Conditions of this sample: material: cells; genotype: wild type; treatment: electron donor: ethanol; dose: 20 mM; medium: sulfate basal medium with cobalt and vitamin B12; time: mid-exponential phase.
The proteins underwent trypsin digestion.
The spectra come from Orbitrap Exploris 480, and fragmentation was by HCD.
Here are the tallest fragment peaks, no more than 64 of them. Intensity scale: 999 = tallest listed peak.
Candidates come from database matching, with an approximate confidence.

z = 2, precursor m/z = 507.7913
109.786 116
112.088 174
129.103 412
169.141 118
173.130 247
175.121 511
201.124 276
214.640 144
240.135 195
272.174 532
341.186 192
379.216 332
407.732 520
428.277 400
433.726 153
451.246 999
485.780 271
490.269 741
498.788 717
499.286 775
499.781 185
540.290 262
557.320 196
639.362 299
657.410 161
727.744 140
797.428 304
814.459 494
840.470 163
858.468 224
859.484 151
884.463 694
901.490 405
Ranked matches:
- LSGTVERPR (prob. 99%)
Modifications: none
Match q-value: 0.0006
From protein: Large ribosomal subunit protein uL18 (rplR, A0A4P6HMH8)
Location: 20-28
Marked peaks: imm R-NH3 at 112.088, a(2) at 173.130, y(1) at 175.121, b(2) at 201.124, b(3)-H2O at 240.135, y(2) at 272.174, b(4)-H2O at 341.186, y(7)++ at 407.732, y(3) at 428.277, y(8)++ at 451.246, parent-H2O++ at 498.788, parent-H2O++ 13C at 499.286, y(4)-NH3 at 540.290, y(4) at 557.320, y(5)-NH3 at 639.362, y(7)-NH3 at 797.428, y(7) at 814.459, b(8) at 840.470, y(8)-NH3 at 884.463, y(8) at 901.490